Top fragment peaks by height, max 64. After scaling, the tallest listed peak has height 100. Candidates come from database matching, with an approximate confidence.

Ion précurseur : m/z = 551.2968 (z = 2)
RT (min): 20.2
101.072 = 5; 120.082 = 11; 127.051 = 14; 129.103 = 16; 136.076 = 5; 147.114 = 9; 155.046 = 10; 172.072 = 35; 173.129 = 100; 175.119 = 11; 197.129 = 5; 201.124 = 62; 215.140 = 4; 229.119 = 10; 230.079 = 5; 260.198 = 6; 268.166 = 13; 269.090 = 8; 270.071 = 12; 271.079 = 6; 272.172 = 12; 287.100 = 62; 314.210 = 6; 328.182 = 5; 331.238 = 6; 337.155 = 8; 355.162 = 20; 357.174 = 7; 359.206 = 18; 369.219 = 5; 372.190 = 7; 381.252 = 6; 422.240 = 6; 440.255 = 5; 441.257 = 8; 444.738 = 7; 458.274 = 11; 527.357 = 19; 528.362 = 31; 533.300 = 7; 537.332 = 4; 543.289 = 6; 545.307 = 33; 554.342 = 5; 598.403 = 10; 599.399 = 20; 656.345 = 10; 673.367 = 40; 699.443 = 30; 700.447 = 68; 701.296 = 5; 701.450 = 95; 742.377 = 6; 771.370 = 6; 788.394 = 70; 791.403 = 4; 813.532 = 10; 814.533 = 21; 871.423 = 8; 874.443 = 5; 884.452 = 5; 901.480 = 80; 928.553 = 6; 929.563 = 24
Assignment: SILDQSVSPR (highly likely)
Error: -3.2 ppm | Backbone bonds with an ion: 8 of 9 | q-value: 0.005 | Residues the ladder does not order: S1-I2
Interpreted peaks: 175.12 -> y1, 272.17 -> y2, 359.21 -> y3, 458.27 -> y4, 545.31 -> y5, 673.37 -> y6, 788.39 -> y7, 901.48 -> y8, 201.12 -> b2, 314.21 -> b3, 656.35 -> y6-NH3, 328.18 -> y6-H2O²⁺, 771.37 -> y7-NH3, 884.45 -> y8-NH3, 173.13 -> a2, 229.12 -> int LD, 101.07 -> immonium Q

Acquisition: The sample under study is from Desulfofundulus sp. TPOSR. Experimental condition: strain: TPOSR (DSM 110707); genome: GCF_011393055.1; material: cells; time: mid-exponential phase. Protease used: trypsin. Recorded with HCD fragmentation (instrument: Orbitrap Exploris 480).